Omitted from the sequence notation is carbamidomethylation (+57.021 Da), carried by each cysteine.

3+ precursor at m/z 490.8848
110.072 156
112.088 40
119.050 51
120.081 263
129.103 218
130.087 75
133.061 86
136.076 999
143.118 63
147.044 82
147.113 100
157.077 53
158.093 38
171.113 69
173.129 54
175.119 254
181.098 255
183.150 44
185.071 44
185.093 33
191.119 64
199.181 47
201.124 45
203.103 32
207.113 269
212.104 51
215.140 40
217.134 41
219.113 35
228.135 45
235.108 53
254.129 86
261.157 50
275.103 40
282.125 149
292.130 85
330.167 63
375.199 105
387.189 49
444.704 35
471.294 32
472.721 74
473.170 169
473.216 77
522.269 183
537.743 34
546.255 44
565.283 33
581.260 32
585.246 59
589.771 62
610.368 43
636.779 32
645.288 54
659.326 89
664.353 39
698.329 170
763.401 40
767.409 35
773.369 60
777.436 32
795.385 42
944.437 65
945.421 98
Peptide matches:
  YQ[Deamidated]SFGNNHFAER	uncertain
  YQSFGN[Deamidated]NHFAER	outside chance
  YQSFGNNHFAER at M+1	outside chance
From protein: UDP-glucuronosyltransferase 1A6 (UGT1A6, P19224)
Protein positions: 91-102
Measured neutral mass: 1469.633 Da
Identified fragments under the best match: [(136.076, "imm Y"), (207.113, "int SF-CO"), (120.081, "imm F"), (175.119, "y1"), (522.269, "y4"), (110.072, "imm H"), (375.199, "y3"), (659.326, "y5"), (292.130, "int SFG"), (472.721, "y8 2+"), (944.437, "y8"), (191.119, "int FA-CO"), (330.167, "y5 2+"), (589.771, "y10 2+"), (773.369, "y6"), (645.288, "y11-H2O 2+"), (235.108, "int SF"), (387.189, "y6 2+"), (546.255, "y9 2+"), (112.088, "imm R-NH3"), (275.103, "b2-H2O"), (158.093, "y1-NH3"), (219.113, "int FA"), (537.743, "y9-NH3 2+"), (581.260, "y10-NH3 2+")]

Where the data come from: In terms of species, the sample is from Homo sapiens. Sample conditions: material: bladder tissue; method: LC-MS/MS, Q Exactive HF. The sample was digested using trypsin. Fragmentation = HCD.